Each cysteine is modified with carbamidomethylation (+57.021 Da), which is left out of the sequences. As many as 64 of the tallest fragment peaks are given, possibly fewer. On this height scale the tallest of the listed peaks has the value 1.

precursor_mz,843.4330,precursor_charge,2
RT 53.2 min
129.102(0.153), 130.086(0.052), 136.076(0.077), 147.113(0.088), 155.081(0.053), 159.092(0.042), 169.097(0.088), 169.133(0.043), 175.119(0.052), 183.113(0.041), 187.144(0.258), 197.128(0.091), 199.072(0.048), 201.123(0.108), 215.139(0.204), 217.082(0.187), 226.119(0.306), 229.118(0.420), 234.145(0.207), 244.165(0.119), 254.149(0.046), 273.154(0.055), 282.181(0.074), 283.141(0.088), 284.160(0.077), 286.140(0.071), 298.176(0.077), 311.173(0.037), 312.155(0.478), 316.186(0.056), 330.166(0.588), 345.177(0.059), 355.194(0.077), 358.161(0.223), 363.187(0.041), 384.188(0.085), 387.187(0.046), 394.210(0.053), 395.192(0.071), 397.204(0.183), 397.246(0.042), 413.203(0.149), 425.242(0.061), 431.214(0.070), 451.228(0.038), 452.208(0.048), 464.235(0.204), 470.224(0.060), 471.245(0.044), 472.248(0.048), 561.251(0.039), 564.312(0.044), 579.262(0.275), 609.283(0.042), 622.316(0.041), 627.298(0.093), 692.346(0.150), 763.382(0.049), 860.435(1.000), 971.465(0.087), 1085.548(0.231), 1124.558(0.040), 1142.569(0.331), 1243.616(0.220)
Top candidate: IDTLTGPQPAIDTESK
How sure: 99%
Theoretical neutral mass: 1684.8519 Da
Explained intensity: 79%
Cleavages seen: 13 of 15
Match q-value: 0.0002
Source protein: Flagellar biosynthesis protein FlhA (flhA, Q73RN3)
Protein positions: 613-628
Organism: Treponema denticola
Observed mass: 1684.851 Da
Order taken from the database: I1-D2, P7-Q8
Annotation:
mz,ion
860.44,y8
330.17,b3
312.16,b3-H2O
229.12,b2
1142.57,y11
226.12,int PQ
579.26,y5
187.14,int TL-CO
1085.55,y10
1243.62,y12
234.15,y2
464.24,y4
215.14,int TL
217.08,int DT
129.10,y1-H2O
692.35,y6
201.12,a2
627.30,int PAIDTE
197.13,int TL-H2O
147.11,y1
169.10,int PA
283.14,int GPQ
971.47,y9-NH3
384.19,int TGPQ
298.18,int TLT-H2O
282.18,int PAI
431.21,int DTLT
425.24,b4-H2O
345.18,y3-H2O
316.19,int TLT
394.21,int PQPA
155.08,int GP
130.09,y1-NH3
763.38,y7
199.07,int DT-H2O
363.19,y3
622.32,y12²⁺
1124.56,y11-H2O
561.25,y5-H2O

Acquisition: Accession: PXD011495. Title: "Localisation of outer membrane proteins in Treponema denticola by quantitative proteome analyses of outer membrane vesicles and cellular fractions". organism=Treponema denticola ATCC 35405. Conditions of this sample: strain: ATCC 35405. enzyme=trypsin. Spectra from Q Exactive.